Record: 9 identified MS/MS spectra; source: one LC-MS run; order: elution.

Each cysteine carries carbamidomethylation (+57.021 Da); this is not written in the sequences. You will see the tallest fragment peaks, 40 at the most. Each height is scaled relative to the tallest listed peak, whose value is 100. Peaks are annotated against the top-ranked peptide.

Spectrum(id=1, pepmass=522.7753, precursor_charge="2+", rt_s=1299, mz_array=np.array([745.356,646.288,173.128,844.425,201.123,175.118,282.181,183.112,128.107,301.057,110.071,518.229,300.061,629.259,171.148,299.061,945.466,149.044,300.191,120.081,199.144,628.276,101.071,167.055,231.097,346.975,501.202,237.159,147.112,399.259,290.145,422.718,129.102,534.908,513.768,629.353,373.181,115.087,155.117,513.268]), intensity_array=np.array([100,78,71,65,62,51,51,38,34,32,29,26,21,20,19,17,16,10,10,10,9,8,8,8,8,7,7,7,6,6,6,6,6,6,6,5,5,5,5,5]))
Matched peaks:
y1	175.118
y2	290.145
y4	518.229
y5	646.288
y6	745.356
y6++	373.181
y7	844.425
y7++	422.718
y8	945.466
b2	201.123
b3	300.191
b4	399.259
y4-NH3	501.202
y5-H2O	628.276
y5-NH3	629.259
b2-H2O	183.112
b3-H2O	282.181
a2	173.128
parent-H2O++	513.768
int(VV-CO)	171.148
int(VV)	199.144
Q immonium	101.071
Possible identities: {"VTVVQNNDR": "very high"}

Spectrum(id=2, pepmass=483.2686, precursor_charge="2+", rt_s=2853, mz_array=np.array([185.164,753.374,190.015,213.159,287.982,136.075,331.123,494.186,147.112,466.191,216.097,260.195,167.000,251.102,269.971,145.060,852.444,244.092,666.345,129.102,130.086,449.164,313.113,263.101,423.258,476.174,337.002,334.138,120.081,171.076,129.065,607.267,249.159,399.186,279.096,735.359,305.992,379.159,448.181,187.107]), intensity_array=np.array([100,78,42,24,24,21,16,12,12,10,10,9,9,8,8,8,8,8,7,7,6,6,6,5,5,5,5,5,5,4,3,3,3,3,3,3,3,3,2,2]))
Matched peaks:
y1	147.112
y2	260.195
y3	423.258
y6	666.345
y7	753.374
y8	852.444
b2	213.159
y1-H2O	129.102
y1-NH3	130.086
y7-H2O	735.359
a2	185.164
int(GA)	129.065
int(SG)	145.060
int(VS)	187.107
int(SGA)	216.097
int(GAD)	244.092
int(DY-CO)	251.102
int(DY)	279.096
int(SGAD)	331.123
Y immonium	136.075
Possible identities: {"LVSGADYIK": "very high"}

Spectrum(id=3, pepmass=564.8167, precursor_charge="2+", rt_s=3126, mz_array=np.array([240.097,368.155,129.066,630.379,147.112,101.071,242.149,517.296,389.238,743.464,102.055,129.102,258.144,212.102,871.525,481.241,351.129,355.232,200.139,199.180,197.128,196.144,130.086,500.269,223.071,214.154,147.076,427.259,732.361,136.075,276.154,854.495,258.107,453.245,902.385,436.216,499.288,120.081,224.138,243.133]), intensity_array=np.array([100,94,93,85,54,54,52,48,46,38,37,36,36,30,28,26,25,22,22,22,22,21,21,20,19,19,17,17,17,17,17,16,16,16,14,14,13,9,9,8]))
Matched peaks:
y1	147.112
y2	276.154
y3	389.238
y4	517.296
y5	630.379
y6	743.464
y7	871.525
b2	258.107
y1-H2O	129.102
y1-NH3	130.086
y2-H2O	258.144
y4-H2O	499.288
y4-NH3	500.269
y7-NH3	854.495
y7-H2O++	427.259
b2-H2O	240.097
b3-H2O	368.155
b4-H2O	481.241
a1	102.055
int(QI-CO)	214.154
int(QI)	242.149
int(LE)	243.133
int(QII)	355.232
Q immonium	101.071
Possible identities: {"EQQIIQLEK": "very high"}

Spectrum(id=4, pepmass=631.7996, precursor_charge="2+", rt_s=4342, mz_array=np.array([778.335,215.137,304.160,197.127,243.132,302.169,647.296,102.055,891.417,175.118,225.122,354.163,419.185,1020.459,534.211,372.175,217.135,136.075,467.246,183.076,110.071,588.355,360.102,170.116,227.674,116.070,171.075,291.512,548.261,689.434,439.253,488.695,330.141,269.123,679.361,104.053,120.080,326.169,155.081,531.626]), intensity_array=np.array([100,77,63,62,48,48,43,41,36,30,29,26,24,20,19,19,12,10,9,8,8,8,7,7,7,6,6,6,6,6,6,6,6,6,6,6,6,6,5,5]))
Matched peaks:
y1	175.118
y2	304.160
y3	419.185
y4	534.211
y5	647.296
y6	778.335
y7	891.417
y8	1020.459
b2	243.132
b3	372.175
b2-H2O	225.122
b3-H2O	354.163
b4-H2O	467.246
a1	102.055
a2	215.137
int(DDE)	360.102
M immonium	104.053
Possible identities: {"ELEIMLDDER": "very high"}

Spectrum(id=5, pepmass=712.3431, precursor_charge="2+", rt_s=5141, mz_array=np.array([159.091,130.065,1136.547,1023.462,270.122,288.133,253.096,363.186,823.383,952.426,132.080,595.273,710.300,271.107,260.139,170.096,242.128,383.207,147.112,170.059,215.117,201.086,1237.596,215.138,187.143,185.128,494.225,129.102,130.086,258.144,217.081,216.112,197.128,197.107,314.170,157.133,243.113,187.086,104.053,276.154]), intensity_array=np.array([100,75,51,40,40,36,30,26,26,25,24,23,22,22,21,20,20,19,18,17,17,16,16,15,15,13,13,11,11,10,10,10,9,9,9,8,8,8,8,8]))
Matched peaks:
y1	147.112
y2	276.154
y3	363.186
y4	494.225
y5	595.273
y6	710.300
y7	823.383
y8	952.426
y9	1023.462
y10	1136.547
y11	1237.596
b2	288.133
y1-H2O	129.102
y1-NH3	130.086
y2-H2O	258.144
b2-H2O	270.122
b3-H2O	383.207
a2	260.139
int(LA-CO)	157.133
int(LA)	185.128
int(TL-CO)	187.143
int(TL-H2O)	197.128
int(AE)	201.086
int(TL)	215.138
int(DT)	217.081
int(LAE)	314.170
M immonium	104.053
W immonium	159.091
Possible identities: {"WTLAELDTMSEK": "very high"}

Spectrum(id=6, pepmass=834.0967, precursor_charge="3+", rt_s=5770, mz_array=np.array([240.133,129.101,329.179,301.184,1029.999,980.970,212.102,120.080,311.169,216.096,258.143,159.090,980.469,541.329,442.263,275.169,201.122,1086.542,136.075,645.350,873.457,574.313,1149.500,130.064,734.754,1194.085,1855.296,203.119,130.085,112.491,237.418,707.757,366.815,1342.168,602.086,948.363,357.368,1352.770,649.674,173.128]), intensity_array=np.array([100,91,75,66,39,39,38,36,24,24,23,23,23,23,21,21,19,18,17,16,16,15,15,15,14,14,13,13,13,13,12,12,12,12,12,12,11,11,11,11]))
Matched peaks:
y3	275.169
y6	574.313
y7	645.350
y9	873.457
y18++	980.469
y19++	1029.999
y20++	1086.542
y23++	1194.085
b2	201.122
b3	258.143
b4	329.179
b5	442.263
b6	541.329
y1-H2O	129.101
y1-NH3	130.085
b3-H2O	240.133
b4-H2O	311.169
a2	173.128
a4	301.184
int(PN)	212.102
int(SGA)	216.096
W immonium	159.090
y18++ 13C	980.970
Possible identities: {"LSGAIVMEKPNVSWDDIAGLEGAK": "high"}

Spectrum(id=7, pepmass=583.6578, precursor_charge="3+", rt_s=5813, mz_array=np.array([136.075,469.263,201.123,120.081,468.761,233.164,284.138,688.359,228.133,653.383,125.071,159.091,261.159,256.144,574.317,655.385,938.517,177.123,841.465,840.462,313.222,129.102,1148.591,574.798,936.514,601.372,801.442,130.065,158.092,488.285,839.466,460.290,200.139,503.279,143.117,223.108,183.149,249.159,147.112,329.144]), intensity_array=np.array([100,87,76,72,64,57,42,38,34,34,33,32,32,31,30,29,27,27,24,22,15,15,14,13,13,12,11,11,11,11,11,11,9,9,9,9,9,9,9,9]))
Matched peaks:
y1	147.112
y4	503.279
y5	574.317
y6	688.359
y7	801.442
y10	1148.591
y10++	574.798
b2	261.159
b5	488.285
b6	601.372
y1-H2O	129.102
a2	233.164
a5	460.290
int(IGG)	228.133
int(AEQ)	329.144
F immonium	120.081
Y immonium	136.075
Possible identities: {"IFIGGLPSYLNAEQVK": "very high"}

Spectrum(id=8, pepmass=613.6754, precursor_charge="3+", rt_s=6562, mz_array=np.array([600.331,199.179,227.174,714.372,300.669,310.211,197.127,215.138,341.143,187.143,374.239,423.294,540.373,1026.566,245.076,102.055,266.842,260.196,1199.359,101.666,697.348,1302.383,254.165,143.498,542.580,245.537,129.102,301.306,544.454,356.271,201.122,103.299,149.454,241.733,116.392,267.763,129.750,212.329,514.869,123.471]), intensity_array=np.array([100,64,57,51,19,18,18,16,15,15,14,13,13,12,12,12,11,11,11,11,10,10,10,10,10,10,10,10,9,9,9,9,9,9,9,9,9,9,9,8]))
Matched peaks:
y2	260.196
y3	374.239
y5	600.331
y5++	300.669
y6	714.372
b2	227.174
b9	1026.566
y1-H2O	129.102
y6-NH3	697.348
b4-H2O	423.294
a2	199.179
int(IT-CO)	187.143
int(IT-H2O)	197.127
int(IT)	215.138
int(ED)	245.076
int(NPE)	341.143
E immonium	102.055
Possible identities: {"LLITLVEDEVNPENLK": "high"}

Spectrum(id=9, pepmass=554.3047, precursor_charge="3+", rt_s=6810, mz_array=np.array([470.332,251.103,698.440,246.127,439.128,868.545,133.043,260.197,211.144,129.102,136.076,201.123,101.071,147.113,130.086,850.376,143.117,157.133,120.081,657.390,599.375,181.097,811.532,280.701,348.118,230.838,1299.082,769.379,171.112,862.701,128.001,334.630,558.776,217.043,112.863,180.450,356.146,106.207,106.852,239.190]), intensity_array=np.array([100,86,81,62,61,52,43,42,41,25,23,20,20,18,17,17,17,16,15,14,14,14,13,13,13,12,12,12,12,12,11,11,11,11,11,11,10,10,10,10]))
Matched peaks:
y1	147.113
y2	260.197
y4	470.332
y5	599.375
y6	698.440
y7	811.532
y8	868.545
b3	439.128
b7	850.376
y1-H2O	129.102
y1-NH3	130.086
a2	251.103
int(LG-CO)	143.117
int(LG)	171.112
int(PL)	211.144
Q immonium	101.071
C(cam) immonium	133.043
Y immonium	136.076
Possible identities: {"DYCIQLGIVEPLLK": "very high"}

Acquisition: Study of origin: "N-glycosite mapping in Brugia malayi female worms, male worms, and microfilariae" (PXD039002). The biological source of the sample is Brugia malayi. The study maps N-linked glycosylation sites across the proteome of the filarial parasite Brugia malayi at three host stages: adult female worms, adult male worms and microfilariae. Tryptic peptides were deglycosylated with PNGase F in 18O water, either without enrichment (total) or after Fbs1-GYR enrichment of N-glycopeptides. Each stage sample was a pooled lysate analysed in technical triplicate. Experimental condition: material: whole worms; time: adult female; treatment: PNGase F deglycosylation in 18O water; extract: total tryptic peptides (no enrichment). Peptides were produced with trypsin as the protease. Data were collected with HCD fragmentation on Q Exactive.